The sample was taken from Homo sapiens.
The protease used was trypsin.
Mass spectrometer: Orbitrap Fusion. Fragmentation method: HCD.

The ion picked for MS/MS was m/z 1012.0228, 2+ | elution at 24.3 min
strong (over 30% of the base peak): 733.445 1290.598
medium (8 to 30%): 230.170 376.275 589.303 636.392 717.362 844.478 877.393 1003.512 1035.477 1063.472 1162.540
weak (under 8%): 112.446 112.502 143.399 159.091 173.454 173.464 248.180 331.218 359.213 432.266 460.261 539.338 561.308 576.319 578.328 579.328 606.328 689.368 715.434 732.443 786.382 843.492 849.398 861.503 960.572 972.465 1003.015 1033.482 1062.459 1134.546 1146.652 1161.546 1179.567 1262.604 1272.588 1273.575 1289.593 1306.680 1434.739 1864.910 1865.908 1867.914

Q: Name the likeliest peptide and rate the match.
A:
1. [TMT6plex]-ETEQC[Carbamidomethyl]WVQPPYK[TMT6plex]: high, 99%

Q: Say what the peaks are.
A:
159.091 → imm(W)
230.170 → intact tag
331.218 → a1
359.213 → b1
376.275 → y1
432.266 → a2
460.261 → b2
539.338 → y2
561.308 → a3
589.303 → b3
636.392 → y3
689.368 → a4
715.434 → y4-H2O
717.362 → b4
733.445 → y4
844.478 → y5-NH3
849.398 → a5
861.503 → y5
877.393 → b5
960.572 → y6
1003.015 → parent-H2O++
1003.512 → parent-NH3++
1035.477 → a6
1063.472 → b6
1134.546 → a7
1146.652 → y7
1162.540 → b7
1262.604 → a8
1272.588 → b8-H2O
1273.575 → b8-NH3
1290.598 → b8
1306.680 → y8
1434.739 → y9

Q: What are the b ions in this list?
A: b1, b2, b3, b4, b5, b6, b7 and b8.